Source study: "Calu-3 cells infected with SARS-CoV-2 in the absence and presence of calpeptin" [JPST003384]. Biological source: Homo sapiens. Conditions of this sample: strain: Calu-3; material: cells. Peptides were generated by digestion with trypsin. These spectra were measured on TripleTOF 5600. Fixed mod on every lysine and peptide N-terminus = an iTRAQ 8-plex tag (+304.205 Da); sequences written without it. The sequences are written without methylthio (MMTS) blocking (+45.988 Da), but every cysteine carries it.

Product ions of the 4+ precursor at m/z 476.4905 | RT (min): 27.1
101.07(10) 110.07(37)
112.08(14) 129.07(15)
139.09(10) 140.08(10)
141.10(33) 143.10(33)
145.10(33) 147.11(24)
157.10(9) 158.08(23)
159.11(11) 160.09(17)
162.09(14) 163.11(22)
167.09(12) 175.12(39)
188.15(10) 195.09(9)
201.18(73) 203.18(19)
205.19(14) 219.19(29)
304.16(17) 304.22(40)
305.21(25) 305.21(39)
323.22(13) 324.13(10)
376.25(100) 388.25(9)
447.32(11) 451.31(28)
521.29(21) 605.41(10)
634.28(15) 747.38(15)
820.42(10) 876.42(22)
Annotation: 376.25 (b1) | 175.12 (y1) | 110.07 (imm. H) | 876.42 (y7) | 304.16 (y2) | 634.28 (y5) | 747.38 (y6) | 447.32 (a2) | 324.13 (int GHE) | 101.07 (imm. Q)
Peptide candidates:
- AVTEQGHELSNEER (confidence 0.90)
PTMs: only the fixed ones
Calculated mass: 1901.9386 Da
Error: -3.0 ppm
Explained intensity: 30%
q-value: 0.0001
Taxon: Homo sapiens
Order not fixed by the main ion series: V2-H7, S10-E12